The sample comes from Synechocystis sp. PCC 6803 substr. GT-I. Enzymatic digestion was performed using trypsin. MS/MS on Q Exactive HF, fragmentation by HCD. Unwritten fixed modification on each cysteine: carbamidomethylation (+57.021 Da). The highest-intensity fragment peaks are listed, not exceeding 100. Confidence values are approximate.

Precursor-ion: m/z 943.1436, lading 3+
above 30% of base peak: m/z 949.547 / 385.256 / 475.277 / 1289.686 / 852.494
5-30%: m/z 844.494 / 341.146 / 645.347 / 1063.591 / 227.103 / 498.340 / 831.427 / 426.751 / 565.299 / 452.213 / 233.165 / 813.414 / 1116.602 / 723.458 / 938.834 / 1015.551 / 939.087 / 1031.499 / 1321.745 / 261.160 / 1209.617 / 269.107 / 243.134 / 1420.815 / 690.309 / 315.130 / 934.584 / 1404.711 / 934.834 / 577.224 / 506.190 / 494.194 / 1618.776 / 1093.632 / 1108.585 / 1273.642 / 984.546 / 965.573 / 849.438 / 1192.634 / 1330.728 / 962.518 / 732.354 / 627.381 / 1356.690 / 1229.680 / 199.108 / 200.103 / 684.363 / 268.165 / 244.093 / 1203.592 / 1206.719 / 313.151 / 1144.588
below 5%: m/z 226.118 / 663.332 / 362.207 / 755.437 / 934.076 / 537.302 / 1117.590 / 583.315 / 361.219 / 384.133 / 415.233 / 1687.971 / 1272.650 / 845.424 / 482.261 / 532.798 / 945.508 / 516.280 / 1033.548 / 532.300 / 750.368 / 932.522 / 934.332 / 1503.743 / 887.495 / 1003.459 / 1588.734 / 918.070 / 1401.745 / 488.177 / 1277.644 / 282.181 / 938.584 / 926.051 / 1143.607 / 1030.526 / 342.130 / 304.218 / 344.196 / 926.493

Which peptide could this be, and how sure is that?
LFTATESVLAQDFDPENPPQEIPLR (confidence 0.99)

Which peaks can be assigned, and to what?
| m/z | ion |
|---|---|
| 385.256 | y3 |
| 498.340 | y4 |
| 627.381 | y5 |
| 755.437 | y6 |
| 852.494 | y7 |
| 426.751 | y7^2 |
| 949.547 | y8 |
| 475.277 | y8^2 |
| 1063.591 | y9 |
| 532.300 | y9^2 |
| 1192.634 | y10 |
| 1289.686 | y11 |
| 645.347 | y11^2 |
| 1404.711 | y12 |
| 261.160 | b2 |
| 362.207 | b3 |
| 663.332 | b6 |
| 750.368 | b7 |
| 849.438 | b8 |
| 962.518 | b9 |
| 1033.548 | b10 |
| 932.522 | y8-NH3 |
| 1272.650 | y11-NH3 |
| 1030.526 | y18-H2O^2 |
| 344.196 | b3-H2O |
| 415.233 | b4-H2O |
| 516.280 | b5-H2O |
| 732.354 | b7-H2O |
| 831.427 | b8-H2O |
| 1015.551 | b10-H2O |
| 1143.607 | b11-H2O |
| 1144.588 | b11-NH3 |
| 1618.776 | b15-NH3 |
| 233.165 | a2 |
| 199.108 | int(PE-CO) |
| 200.103 | int(AQ) |
| 226.118 | int(PQ) |
| 227.103 | int(PE) |
| 243.134 | int(EI) |
| 244.093 | int(QD) |
| 315.130 | int(AQD) |
| 341.146 | int(PEN) |
| 342.130 | int(DPE) |
| 452.213 | int(PPQE) |
| 506.190 | int(QDFD) |
| 565.299 | int(PPQEI) |
| 532.798 | y9^2 M+1 |